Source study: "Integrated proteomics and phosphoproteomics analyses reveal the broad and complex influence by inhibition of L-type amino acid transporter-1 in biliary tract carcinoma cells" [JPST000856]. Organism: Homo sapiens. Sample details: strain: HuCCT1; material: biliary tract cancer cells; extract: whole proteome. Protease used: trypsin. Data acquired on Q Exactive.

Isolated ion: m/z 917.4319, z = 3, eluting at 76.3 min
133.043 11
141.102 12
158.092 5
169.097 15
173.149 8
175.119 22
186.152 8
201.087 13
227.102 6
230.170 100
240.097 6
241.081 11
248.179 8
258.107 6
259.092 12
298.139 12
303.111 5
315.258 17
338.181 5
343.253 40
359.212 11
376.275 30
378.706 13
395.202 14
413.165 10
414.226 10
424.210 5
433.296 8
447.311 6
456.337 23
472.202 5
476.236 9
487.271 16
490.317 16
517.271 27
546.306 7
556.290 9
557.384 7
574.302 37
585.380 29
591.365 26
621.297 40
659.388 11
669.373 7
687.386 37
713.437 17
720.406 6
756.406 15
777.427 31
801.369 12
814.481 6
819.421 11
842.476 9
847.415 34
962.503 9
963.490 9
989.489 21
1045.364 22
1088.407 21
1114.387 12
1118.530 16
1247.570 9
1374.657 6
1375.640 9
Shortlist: {"[+229.1629]-EQSIC[+57.0215]AAEEQPAEDGQ[+0.9840]GETNK[+229.1629]": 0.50, "[+229.1629]-EQSIC[+57.0215]AAEEQ[+0.9840]PAEDGQGETNK[+229.1629]": 0.25, "[+229.1629]-EQSIC[+57.0215]AAEEQPAEDGQGETNK[+229.1629] with an M+1 precursor": 0.20}
Matched peaks (first sequence):
133.043 11 immonium C(cam)
141.102 12 none
158.092 5 none
169.097 15 none
173.149 8 none
175.119 22 none
186.152 8 none
201.087 13 none
227.102 6 none
230.170 100 cleaved tag
240.097 6 none
241.081 11 none
248.179 8 none
258.107 6 none
259.092 12 none
298.139 12 internal PAE
303.111 5 internal C[+57.0215]AA
315.258 17 none
338.181 5 none
343.253 40 none
359.212 11 b1
376.275 30 y1
378.706 13 none
395.202 14 none
413.165 10 internal PAED
414.226 10 none
424.210 5 none
433.296 8 none
447.311 6 none
456.337 23 none
472.202 5 none
476.236 9 none
487.271 16 b2
490.317 16 y2
517.271 27 none
546.306 7 a3
556.290 9 b3-H2O
557.384 7 none
574.302 37 b3
585.380 29 none
591.365 26 y3
621.297 40 none
659.388 11 a4
669.373 7 b4-H2O
687.386 37 b4
713.437 17 none
720.406 6 y4
756.406 15 none
777.427 31 y5
801.369 12 none
814.481 6 none
819.421 11 a5
842.476 9 none
847.415 34 b5
962.503 9 none
963.490 9 y7
989.489 21 b7
1045.364 22 none
1088.407 21 none
1114.387 12 none
1118.530 16 b8
1247.570 9 b9
1374.657 6 none
1375.640 9 b10